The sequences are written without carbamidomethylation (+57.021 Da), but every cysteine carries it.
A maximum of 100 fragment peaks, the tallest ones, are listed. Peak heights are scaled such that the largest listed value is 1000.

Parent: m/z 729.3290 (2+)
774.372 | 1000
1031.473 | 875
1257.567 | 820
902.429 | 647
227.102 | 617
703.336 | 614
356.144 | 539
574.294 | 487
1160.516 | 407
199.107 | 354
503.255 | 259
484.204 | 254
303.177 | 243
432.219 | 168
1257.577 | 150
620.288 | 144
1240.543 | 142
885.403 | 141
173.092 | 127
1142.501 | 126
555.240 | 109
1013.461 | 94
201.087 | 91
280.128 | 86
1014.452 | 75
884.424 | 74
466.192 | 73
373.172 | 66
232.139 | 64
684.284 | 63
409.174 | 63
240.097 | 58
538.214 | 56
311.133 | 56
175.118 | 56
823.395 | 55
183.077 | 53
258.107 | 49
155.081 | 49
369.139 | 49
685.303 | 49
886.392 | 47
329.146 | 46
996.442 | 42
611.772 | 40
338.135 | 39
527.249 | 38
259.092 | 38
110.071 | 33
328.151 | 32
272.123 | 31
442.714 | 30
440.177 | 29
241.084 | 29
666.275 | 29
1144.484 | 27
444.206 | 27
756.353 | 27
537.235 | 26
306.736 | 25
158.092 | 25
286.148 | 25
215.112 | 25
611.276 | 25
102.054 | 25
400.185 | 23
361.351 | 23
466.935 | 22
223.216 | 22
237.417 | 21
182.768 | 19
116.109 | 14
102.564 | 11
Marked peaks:
* 175.118 = y1 +R
* 232.139 = y2 +G
* 303.177 = y3 +A
* 432.219 = y4 +E
* 503.255 = y5 +A
* 574.294 = y6 +A
* 703.336 = y7 +E
* 774.372 = y8 +A
* 902.429 = y9 +Q
* 1031.473 = y10 +E
* 1160.516 = y11 +E
* 1257.567 = y12 +P
* 201.087 = b2 +EA
* 684.284 = b6
* 158.092 = y1-NH3
* 215.112 = y2-NH3
* 286.148 = y3-NH3
* 884.424 = y9-H2O
* 885.403 = y9-NH3
* 442.714 = y9-H2O 2+
* 1013.461 = y10-H2O
* 1014.452 = y10-NH3
* 1142.501 = y11-H2O
* 1240.543 = y12-NH3
* 620.288 = y12-H2O 2+
* 183.077 = b2-H2O
* 280.128 = b3-H2O
* 409.174 = b4-H2O
* 538.214 = b5-H2O
* 666.275 = b6-H2O
* 102.054 = a1
* 173.092 = a2
* 199.107 = internal PE-CO
* 227.102 = internal PE
* 240.097 = internal EQ-H2O
* 241.084 = internal EE-H2O
* 258.107 = internal EQ
* 259.092 = internal EE
* 272.123 = internal AEA
* 311.133 = internal EQA-H2O
* 329.146 = internal EQA
* 338.135 = internal PEE-H2O
* 356.144 = internal PEE
* 400.185 = internal QAEA
* 484.204 = internal PEEQ
* 555.240 = internal PEEQA
Peptide: EAPEEQAEAAEAGR
Conf.: 0.99
Modified residues: none
Elemental formula: C58H92N18O26
Calculated monoisotopic mass: 1456.6430 Da
Matched intensity: 90%
Measured neutral mass: 1456.643 Da

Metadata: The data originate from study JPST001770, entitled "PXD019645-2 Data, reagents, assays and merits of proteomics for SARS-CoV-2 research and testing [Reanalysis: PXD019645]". Protease: trypsin. The instrument in this experiment was Orbitrap Fusion Lumos.